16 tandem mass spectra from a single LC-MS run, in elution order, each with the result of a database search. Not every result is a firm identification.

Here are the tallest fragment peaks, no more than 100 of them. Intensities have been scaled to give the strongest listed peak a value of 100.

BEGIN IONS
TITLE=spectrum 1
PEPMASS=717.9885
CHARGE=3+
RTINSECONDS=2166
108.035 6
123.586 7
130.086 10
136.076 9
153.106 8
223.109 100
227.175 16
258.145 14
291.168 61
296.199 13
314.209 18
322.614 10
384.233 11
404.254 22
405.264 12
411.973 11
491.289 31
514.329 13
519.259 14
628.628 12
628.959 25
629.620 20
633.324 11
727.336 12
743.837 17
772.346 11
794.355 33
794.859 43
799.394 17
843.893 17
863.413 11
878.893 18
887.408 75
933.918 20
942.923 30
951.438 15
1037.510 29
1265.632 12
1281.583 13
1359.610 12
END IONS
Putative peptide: SYQSVTC(cys)QVTHEGHTVEK, uncertain
Neutral mass: 2150.944 Da
Fragment ions:
130.09 → y1-NH3
136.08 → imm(Y)
223.11 → a2
258.15 → y2-H2O
519.26 → y9++
743.84 → y12++
794.36 → y13++
794.86 → y13++ isotope
843.89 → y14++
878.89 → y15-NH3++
887.41 → y15++
942.92 → y16-NH3++
951.44 → y16++
1037.51 → y9

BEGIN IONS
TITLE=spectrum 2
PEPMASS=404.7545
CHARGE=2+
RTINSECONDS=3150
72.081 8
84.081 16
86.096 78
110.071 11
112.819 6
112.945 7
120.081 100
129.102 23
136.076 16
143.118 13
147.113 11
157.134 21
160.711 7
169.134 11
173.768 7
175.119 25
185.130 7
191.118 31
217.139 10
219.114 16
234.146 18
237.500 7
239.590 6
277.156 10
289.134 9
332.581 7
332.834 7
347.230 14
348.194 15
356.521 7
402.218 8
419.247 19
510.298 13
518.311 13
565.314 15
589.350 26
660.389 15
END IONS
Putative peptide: IAIYLSK isolated at M+1, favoured
Neutral mass: 807.494 Da (M+1 peak)
Fragment ions:
84.08 → imm(K-NH3)
86.10 → imm(L/I)
129.10 → y1-H2O
136.08 → imm(Y)
147.11 → y1
157.13 → a2
185.13 → b2
234.15 → y2
347.23 → y3
348.19 → AIY internal
510.30 → y4

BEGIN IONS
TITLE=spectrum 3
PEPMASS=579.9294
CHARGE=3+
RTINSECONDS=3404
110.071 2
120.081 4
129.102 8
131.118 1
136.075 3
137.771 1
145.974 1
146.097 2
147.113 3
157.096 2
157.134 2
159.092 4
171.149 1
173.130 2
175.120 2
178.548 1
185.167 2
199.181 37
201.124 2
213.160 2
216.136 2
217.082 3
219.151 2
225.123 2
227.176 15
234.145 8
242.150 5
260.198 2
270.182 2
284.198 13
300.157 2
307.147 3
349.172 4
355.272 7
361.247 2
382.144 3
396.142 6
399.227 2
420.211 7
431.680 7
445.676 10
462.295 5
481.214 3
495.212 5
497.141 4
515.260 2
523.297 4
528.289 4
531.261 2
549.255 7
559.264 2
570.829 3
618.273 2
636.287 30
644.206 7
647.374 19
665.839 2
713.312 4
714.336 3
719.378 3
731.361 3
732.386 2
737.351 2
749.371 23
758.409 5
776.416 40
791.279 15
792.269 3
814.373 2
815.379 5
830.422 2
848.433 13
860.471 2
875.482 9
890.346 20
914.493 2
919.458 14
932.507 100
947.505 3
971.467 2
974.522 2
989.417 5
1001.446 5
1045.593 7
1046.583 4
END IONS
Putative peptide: C(cys)HHFFVVLSEADSK, probable
Intensity explained: 33%
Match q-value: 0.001
Neutral mass: 1736.766 Da
Fragment ions:
110.07 → imm(H)
120.08 → imm(F)
129.10 → y1-H2O
147.11 → y1
216.14 → y2-H2O
234.15 → y2
349.17 → y3
396.14 → b5++
420.21 → y4
445.68 → b6++
495.21 → b7++
497.14 → b3
549.26 → y5
618.27 → y6-H2O
636.29 → y6
644.21 → b4
731.36 → y7-H2O
749.37 → y7
791.28 → b5
830.42 → y8-H2O
848.43 → y8
890.35 → b6
947.51 → y9
989.42 → b7

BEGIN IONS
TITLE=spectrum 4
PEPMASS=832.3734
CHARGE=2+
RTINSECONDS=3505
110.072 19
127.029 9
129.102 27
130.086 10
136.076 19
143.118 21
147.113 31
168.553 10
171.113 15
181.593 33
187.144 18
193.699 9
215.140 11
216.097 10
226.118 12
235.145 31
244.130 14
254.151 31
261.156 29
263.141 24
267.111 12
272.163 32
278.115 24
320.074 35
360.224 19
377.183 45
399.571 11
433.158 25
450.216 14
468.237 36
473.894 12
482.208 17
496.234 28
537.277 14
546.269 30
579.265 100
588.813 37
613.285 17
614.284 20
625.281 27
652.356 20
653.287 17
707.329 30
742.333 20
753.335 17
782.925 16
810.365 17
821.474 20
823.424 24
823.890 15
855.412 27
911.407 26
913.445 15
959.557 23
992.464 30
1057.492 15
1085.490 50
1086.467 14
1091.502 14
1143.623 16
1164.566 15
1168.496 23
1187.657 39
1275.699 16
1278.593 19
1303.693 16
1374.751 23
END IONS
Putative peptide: MGLGHEQGFGAPC(cys)LK, probable
Intensity explained: 35%
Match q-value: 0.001
Neutral mass: 1662.732 Da
Fragment ions:
110.07 → imm(H)
129.10 → y1-H2O
130.09 → y1-NH3
147.11 → y1
226.12 → GAP internal
433.16 → PC(cys)L internal
468.24 → a5
482.21 → y3
496.23 → b5
579.27 → y4
625.28 → b6
653.29 → y11++
707.33 → y6
753.34 → b7
810.37 → b8
911.41 → y8
1057.49 → a11
1085.49 → b11
1168.50 → y10

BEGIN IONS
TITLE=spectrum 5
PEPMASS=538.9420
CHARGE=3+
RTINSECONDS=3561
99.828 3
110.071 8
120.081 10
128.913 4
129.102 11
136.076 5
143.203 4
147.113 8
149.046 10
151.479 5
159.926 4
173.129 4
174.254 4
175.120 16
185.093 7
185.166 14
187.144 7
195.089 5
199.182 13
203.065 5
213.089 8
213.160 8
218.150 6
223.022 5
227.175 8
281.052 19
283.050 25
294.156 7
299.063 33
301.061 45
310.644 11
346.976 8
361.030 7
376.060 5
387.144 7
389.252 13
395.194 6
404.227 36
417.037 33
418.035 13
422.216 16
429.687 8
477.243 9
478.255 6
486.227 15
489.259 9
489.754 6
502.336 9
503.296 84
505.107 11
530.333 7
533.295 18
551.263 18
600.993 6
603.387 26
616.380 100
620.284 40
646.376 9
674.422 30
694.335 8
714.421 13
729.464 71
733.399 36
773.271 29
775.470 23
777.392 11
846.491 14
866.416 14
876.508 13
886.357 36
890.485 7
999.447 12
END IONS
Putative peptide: HGVQEC(cys)ILLVTQR, probable
Intensity explained: 38%
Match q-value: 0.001
Neutral mass: 1613.804 Da
Fragment ions:
110.07 → imm(H)
175.12 → y1
195.09 → b2
294.16 → b3
387.14 → b6++
404.23 → y3
422.22 → b4
503.30 → y4
551.26 → b5
616.38 → y5
729.46 → y6
773.27 → b6
886.36 → b7
999.45 → b8

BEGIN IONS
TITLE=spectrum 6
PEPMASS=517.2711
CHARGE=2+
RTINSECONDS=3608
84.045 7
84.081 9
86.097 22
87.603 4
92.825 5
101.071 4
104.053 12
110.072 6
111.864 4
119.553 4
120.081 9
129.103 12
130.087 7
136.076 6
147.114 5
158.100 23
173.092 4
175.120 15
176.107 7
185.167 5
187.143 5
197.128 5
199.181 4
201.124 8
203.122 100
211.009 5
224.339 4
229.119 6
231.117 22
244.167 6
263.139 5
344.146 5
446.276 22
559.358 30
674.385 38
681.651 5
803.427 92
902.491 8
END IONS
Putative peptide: MVEDITGLR, secure
Intensity explained: 71%
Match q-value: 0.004
Neutral mass: 1032.528 Da
Fragment ions:
84.05 → imm(E-H2O)
86.10 → imm(L/I)
104.05 → imm(M)
175.12 → y1
201.12 → VE-CO internal
203.12 → a2
229.12 → VE internal
231.12 → b2
344.15 → VED internal
446.28 → y4
559.36 → y5
674.39 → y6
803.43 → y7
902.49 → y8

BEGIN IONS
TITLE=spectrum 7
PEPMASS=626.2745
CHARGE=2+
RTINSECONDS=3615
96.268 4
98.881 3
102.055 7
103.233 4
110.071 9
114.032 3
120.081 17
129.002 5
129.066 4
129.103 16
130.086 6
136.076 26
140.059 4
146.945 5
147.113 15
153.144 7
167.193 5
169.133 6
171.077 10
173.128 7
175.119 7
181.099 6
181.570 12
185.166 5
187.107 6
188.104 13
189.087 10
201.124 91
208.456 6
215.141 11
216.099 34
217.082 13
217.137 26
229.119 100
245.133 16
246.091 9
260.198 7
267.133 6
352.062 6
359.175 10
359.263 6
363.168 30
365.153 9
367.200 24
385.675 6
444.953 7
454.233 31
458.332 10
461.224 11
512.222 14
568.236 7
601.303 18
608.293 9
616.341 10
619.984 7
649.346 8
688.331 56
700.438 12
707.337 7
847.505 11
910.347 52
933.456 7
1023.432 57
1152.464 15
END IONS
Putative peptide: VELC(cys)SFSGYK, probable
Intensity explained: 56%
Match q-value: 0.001
Neutral mass: 1250.534 Da
Fragment ions:
102.06 → imm(E)
120.08 → imm(F)
129.10 → y1-H2O
130.09 → y1-NH3
136.08 → imm(Y)
147.11 → y1
201.12 → a2
229.12 → b2
367.20 → y3
454.23 → y4
512.22 → y8++
568.24 → y9-NH3++
601.30 → y5
688.33 → y6
910.35 → y7
1023.43 → y8
1152.46 → y9

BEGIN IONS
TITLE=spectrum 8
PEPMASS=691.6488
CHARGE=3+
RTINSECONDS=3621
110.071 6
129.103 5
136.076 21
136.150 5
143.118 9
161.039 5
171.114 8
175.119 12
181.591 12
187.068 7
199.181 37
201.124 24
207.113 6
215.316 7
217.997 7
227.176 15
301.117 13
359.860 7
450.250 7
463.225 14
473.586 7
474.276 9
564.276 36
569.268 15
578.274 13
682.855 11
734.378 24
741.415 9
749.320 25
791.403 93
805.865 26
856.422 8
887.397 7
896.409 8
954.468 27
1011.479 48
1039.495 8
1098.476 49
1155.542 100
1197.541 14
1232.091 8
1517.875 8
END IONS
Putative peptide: EVAYLGNEVSDEEC(cys)LKR, outside chance
Neutral mass: 2071.925 Da
Fragment ions:
136.08 → imm(Y)
175.12 → y1
201.12 → a2
301.12 → GNE internal
463.23 → b4
749.32 → y12++
805.87 → y13++
887.40 → y14++
896.41 → y6
1098.48 → y8
1197.54 → y9

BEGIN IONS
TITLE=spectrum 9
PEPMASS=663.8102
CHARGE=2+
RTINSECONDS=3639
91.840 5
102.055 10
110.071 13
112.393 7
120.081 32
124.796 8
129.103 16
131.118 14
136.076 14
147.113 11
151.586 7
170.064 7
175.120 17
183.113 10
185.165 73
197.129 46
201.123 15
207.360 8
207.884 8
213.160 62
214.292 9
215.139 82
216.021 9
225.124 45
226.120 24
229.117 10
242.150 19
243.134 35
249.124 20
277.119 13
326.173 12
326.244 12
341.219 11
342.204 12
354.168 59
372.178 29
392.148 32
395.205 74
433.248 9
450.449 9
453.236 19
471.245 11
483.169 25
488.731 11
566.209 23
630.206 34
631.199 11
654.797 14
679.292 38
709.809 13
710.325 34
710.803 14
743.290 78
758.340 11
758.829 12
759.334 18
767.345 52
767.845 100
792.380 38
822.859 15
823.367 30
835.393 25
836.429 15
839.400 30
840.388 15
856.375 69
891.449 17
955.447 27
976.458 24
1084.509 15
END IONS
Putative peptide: ELEVLLM(ox)C(cys)NK, probable
Intensity explained: 40%
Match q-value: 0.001
Neutral mass: 1325.606 Da
Fragment ions:
102.06 → a1
129.10 → y1-H2O
147.11 → y1
215.14 → a2
225.12 → b2-H2O
243.13 → b2
326.24 → VLL internal
342.20 → LEV internal
354.17 → b3-H2O
372.18 → b3
453.24 → b4-H2O
471.25 → b4
483.17 → y3
566.21 → y4-CH4SO
630.21 → y4
679.29 → y5-CH4SO
743.29 → y5
792.38 → y6-CH4SO
856.38 → y6
891.45 → y7-CH4SO
955.45 → y7

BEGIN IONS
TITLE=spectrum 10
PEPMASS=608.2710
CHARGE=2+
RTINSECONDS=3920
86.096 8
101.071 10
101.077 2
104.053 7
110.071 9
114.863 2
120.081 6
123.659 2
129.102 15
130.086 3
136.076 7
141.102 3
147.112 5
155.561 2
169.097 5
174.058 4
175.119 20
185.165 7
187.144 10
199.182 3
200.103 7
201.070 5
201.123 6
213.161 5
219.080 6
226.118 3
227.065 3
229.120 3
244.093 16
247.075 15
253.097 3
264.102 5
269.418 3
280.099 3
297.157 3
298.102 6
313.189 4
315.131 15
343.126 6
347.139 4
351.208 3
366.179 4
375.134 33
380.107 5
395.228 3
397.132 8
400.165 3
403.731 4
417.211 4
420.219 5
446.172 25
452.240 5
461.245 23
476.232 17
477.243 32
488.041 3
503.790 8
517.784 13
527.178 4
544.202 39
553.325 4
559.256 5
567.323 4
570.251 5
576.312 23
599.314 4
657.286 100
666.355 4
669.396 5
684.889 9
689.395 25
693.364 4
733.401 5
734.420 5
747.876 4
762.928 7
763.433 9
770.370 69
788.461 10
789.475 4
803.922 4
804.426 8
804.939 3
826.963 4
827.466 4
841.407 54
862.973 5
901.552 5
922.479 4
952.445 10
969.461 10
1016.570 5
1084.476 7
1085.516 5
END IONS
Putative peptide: MDQAIIFC(cys)R, probable
Intensity explained: 52%
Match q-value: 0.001
Neutral mass: 1214.527 Da
Fragment ions:
86.10 → imm(L/I)
101.07 → imm(Q)
104.05 → imm(M)
120.08 → imm(F)
175.12 → y1
200.10 → QA internal
219.08 → a2
244.09 → DQ internal
247.08 → b2
313.19 → QAI internal
315.13 → DQA internal
347.14 → a3
375.13 → b3
380.11 → y2-NH3
397.13 → y2
446.17 → b4
527.18 → y3-NH3
544.20 → y3
559.26 → b5
657.29 → y4
770.37 → y5
841.41 → y6
952.45 → y7-NH3
969.46 → y7

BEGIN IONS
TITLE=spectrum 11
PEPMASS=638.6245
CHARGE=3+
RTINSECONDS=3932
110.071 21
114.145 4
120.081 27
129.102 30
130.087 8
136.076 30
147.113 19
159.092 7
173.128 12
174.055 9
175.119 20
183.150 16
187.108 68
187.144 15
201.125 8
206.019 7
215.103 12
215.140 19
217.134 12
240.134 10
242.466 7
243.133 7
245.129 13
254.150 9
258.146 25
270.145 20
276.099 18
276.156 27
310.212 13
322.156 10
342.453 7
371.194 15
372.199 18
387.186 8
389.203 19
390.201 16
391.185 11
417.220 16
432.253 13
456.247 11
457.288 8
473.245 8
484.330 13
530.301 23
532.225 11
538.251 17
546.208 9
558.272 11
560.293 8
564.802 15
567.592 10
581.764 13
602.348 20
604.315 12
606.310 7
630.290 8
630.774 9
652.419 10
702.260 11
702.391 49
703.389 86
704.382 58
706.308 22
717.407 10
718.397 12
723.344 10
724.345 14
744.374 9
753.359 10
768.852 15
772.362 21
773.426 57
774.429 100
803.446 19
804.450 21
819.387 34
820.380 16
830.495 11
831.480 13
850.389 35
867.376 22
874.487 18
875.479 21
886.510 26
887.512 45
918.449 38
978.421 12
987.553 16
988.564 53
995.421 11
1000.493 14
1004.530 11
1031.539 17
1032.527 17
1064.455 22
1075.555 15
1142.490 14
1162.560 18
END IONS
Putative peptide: DVYKEHFQDDVFN(deam)EK, secure
Intensity explained: 25%
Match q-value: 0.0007
Neutral mass: 1912.852 Da
Fragment ions:
110.07 → imm(H)
120.08 → imm(F)
129.10 → y1-H2O
130.09 → y1-NH3
136.08 → imm(Y)
147.11 → y1
187.11 → a2
215.10 → b2
258.15 → y2-H2O
276.16 → y2
391.19 → y3
538.25 → y4
558.27 → YKEH internal
581.76 → b9++
630.77 → b10-NH3++
744.37 → a6
768.85 → y12++
772.36 → b6
850.39 → y13++
867.38 → y7
978.42 → y8-NH3
995.42 → y8
1142.49 → y9

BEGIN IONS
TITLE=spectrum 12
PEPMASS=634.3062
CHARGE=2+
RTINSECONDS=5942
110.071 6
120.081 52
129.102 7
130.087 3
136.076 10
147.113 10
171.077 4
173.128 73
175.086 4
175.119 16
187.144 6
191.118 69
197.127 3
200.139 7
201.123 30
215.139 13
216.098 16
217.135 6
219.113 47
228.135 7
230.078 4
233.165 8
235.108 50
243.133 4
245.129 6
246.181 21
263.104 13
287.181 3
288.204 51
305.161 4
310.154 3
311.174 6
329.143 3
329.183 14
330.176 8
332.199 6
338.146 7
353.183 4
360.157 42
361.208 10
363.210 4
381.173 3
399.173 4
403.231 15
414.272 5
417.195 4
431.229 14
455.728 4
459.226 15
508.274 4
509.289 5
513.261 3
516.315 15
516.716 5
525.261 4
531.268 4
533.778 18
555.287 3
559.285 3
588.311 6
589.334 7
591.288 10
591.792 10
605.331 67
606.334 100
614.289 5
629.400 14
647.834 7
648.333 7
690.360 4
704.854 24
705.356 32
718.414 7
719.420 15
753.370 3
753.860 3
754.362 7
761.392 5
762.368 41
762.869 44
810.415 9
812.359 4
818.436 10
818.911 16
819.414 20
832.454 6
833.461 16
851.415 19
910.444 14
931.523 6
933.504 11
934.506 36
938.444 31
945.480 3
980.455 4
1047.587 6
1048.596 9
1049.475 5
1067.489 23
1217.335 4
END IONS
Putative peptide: SLESC(cys)LLDLR, probable
Intensity explained: 20%
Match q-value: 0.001
Neutral mass: 1266.598 Da
Fragment ions:
173.13 → a2
175.12 → y1
201.12 → b2
288.20 → y2
403.23 → y3
417.20 → b4
516.32 → y4
629.40 → y5
851.42 → y6
938.44 → y7
1049.48 → y8-H2O
1067.49 → y8

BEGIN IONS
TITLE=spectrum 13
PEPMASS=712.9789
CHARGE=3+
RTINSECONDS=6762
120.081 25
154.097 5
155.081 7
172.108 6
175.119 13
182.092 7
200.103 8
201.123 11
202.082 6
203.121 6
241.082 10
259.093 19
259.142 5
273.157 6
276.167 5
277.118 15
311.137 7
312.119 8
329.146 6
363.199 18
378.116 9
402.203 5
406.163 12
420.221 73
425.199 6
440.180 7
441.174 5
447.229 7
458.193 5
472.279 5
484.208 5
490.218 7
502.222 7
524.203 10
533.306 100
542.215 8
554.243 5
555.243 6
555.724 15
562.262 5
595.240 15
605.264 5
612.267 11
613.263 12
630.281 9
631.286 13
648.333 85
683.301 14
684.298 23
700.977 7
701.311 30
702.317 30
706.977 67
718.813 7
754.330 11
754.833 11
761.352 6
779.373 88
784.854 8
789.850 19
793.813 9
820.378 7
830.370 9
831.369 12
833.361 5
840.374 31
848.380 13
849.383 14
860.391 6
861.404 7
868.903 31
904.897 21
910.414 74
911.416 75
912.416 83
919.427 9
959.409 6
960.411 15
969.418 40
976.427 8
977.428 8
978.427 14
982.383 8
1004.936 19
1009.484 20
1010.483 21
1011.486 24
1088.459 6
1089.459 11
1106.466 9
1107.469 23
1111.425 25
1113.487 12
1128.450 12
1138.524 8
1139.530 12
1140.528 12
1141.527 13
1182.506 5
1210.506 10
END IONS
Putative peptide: QAEETAAFEEVMMDIGSTR, carrying a sodium ion in place of a proton (+21.982 Da) at an undetermined site, probable
Neutral mass: 2135.915 Da
Fragment ions:
120.08 → imm(F)
172.11 → a2
175.12 → y1
182.09 → b2-H2O
200.10 → b2
241.08 → EE-H2O internal
259.09 → EE internal
259.14 → y2-NH3
276.17 → y2
311.14 → b3-H2O
312.12 → b3-NH3
329.15 → b3
363.20 → y3
378.12 → MMD internal
420.22 → y4
440.18 → b4-H2O
441.17 → AAFE(na) internal
458.19 → b4
533.31 → y5
542.22 → b5-NH3
612.27 → b6-H2O
648.33 → y6
683.30 → b7-H2O
701.31 → b7
706.98 → precursor-H2O+++
718.81 → y12++
754.33 → y13++
754.83 → y13++ isotope
779.37 → y7
789.85 → y14++
830.37 → b8-H2O
831.37 → y15-H2O++
840.37 → y15++
848.38 → b8
904.90 → y16++
910.41 → y8
911.42 → y8 isotope
912.42 → y8 2nd isotope
960.41 → y17-H2O++
969.42 → y17++
982.38 → b9-NH3
1004.94 → y18++
1009.48 → y9
1010.48 → y9 isotope
1011.49 → y9 2nd isotope
1111.43 → b10-NH3
1128.45 → b10
1138.52 → y10

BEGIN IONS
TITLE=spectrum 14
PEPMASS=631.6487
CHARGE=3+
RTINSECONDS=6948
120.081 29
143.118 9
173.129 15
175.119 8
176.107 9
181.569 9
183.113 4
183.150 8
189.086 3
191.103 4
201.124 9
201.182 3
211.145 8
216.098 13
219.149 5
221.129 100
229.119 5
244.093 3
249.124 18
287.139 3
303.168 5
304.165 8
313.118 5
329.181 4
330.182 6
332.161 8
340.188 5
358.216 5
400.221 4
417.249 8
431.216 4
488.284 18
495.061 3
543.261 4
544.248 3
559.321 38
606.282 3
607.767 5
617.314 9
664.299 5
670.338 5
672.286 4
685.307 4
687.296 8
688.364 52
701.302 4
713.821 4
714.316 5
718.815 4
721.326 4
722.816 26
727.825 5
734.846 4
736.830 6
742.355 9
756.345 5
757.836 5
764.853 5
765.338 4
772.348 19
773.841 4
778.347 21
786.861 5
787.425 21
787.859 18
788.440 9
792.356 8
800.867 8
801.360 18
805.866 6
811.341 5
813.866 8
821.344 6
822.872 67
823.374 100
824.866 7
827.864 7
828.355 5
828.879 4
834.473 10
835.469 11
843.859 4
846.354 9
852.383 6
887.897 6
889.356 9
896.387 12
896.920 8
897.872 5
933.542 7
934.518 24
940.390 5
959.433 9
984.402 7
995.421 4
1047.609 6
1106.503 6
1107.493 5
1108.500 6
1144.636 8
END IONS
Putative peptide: GIDQC(cys)IPLFVEAALER, favoured
Neutral mass: 1891.924 Da
Fragment ions:
120.08 → imm(F)
143.12 → a2
175.12 → y1
287.14 → y2-NH3
304.17 → y2
358.22 → PLF internal
400.22 → y3-NH3
417.25 → y3
488.28 → y4
559.32 → y5
688.36 → y6
787.43 → y7
846.35 → b7
959.43 → b8
1106.50 → b9
1144.64 → y10

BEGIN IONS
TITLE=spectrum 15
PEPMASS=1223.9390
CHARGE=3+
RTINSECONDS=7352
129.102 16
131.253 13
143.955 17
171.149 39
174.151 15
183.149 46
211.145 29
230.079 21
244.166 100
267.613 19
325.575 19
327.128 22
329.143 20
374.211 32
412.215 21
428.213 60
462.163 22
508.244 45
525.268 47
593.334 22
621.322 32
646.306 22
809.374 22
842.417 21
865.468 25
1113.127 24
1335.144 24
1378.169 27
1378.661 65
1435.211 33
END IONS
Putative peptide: VVDNPIYLSDMGAALTGAESHELQDVLEETN(deam)IPK, uncertain; alternatively VVDNPIYLSDMGAALTGAESHELQDVLEETNIPK isolated at M+1, outside chance; alternatively VVDNPIYLSDMGAALTGAESHELQ(deam)DVLEETNIPK, outside chance
Neutral mass: 3668.795 Da
Fragment ions under the best match:
129.10 → y1-H2O
171.15 → a2
183.15 → PI-CO internal
211.15 → PI internal
230.08 → DN internal
244.17 → y2
374.21 → PIY internal
428.21 → b4
508.24 → b5-NH3
525.27 → b5
621.32 → b6-NH3
1335.14 → y25++
1378.66 → y26++
1435.21 → y27++

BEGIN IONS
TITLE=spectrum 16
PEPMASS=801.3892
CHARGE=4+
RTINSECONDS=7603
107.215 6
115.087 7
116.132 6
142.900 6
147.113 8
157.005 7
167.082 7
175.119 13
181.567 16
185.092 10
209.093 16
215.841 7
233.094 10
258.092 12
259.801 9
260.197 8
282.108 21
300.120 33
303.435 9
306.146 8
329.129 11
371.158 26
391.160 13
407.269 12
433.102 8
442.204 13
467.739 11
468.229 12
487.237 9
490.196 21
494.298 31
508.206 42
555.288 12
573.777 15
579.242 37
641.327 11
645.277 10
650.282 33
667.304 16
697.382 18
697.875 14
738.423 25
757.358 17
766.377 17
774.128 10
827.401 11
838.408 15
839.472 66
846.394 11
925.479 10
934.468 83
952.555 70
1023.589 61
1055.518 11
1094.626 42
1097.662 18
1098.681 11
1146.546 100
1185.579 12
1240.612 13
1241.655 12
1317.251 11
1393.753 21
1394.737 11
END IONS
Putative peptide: MEPLGLEGLNMLSDPC(cam)ALLPDPAVEESFR isolated at M+2, favoured; alternatively MEPLGLEGLN(deam)MLSDPC(cam)ALLPDPAVEESFR isolated at M+1, outside chance
The 1 Da shift has two readings: isotope or deamidation.
Neutral mass: 3201.528 Da (M+2 peak)
Fragment ions under the best match:
175.12 → y1
233.09 → a2
282.11 → SDP-H2O internal
300.12 → SDP internal
329.13 → PC(cam)A internal
467.74 → y8++
573.78 → y10++
641.33 → b6
650.28 → y5-NH3
667.30 → y5
766.38 → y6
827.40 → b8
934.47 → y8
1146.55 → y10
1185.58 → b11

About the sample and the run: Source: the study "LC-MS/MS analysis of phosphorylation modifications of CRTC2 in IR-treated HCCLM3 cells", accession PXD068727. The biological source of the sample is Homo sapiens. Conditions of this sample: strain: HCCLM3; material: cells; treatment: ionizing irradiation; extract: CRTC2 pull-down, tryptic digest. Proteins were cut into peptides with trypsin. Instrument and fragmentation method: Orbitrap Eclipse, HCD.